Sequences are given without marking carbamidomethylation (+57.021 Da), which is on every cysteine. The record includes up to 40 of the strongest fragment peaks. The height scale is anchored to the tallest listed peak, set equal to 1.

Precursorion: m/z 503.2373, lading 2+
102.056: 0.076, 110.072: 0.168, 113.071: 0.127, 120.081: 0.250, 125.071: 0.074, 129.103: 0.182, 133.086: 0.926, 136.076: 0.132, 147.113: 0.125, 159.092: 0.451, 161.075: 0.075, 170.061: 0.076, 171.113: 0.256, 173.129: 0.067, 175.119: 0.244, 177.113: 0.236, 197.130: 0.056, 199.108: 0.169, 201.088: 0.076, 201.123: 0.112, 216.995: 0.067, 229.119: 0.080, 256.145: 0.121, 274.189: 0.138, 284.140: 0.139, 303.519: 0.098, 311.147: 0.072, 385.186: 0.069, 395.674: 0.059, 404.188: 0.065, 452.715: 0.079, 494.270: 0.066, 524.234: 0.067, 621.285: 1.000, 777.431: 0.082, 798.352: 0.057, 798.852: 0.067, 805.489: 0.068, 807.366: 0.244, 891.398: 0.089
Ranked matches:
1. TPWPSMMR (confidence 99%)
Modifications: none | Elemental formula: C44H68N12O11S2 | Mass error: +2.8 ppm | Matched intensity: 46% | Bond coverage: 5 of 7 | Residues the ladder does not order: S5-M7
Peaks accounted for: y1 at 175.119, y4 at 524.234, y5 at 621.285, y5^2 at 311.147, y6 at 807.366, y6^2 at 404.188, y7^2 at 452.715, b2 at 199.108, b3 at 385.186, y6-17^2 at 395.674, a2 at 171.113, int(PW-28) at 256.145, int(PW) at 284.140, W immonium at 159.092

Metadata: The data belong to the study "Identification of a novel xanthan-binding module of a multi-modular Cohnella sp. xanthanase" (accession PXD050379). The origin of the sample is Cohnella sp. Sample conditions: strain: 56 VKM B-36720; genome: JAZDQE000000000; material: culture supernatant (secretome); extract: in-gel tryptic digest. Digested with trypsin. Peptides were fragmented with HCD and the spectra were recorded on Q Exactive HF.